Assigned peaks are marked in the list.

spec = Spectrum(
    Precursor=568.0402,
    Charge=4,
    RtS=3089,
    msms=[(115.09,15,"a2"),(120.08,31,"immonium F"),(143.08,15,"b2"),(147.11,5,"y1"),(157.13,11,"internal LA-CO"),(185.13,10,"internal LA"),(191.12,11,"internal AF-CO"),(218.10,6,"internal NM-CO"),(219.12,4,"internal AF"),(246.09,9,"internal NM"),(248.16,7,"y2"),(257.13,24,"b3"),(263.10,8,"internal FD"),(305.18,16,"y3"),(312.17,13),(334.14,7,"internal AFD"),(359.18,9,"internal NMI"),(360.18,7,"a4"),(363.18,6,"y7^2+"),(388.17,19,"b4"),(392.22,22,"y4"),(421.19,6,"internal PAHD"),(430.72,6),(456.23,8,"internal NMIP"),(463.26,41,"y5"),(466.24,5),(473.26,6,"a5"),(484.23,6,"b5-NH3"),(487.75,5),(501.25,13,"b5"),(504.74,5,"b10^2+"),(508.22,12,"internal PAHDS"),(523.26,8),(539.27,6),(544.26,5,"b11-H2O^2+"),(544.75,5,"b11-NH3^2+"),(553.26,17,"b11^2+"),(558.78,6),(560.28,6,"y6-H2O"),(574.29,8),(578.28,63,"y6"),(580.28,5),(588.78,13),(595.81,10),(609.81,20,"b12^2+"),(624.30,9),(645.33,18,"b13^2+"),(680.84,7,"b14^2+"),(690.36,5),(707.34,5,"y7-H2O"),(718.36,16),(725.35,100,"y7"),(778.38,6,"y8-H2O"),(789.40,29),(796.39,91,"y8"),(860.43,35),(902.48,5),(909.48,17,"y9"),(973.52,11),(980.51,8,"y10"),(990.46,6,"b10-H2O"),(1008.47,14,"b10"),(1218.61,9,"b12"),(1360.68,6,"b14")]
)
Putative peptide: AANMIPAHDSPLAALAFDASGTK [0.99]
Modifications: none | Molecular formula: C99H157N27O32S | Matched intensity: 79% | Backbone bonds with an ion: 17 of 22 | Protein match: WD repeat domain phosphoinositide-interacting protein 2 (WIPI2, Q9Y4P8) | Species: Homo sapiens | Order not shown by the fragments: P6-S10

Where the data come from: The biological source of the sample is Homo sapiens. For digestion, trypsin was used. Peptide fragmentation: HCD.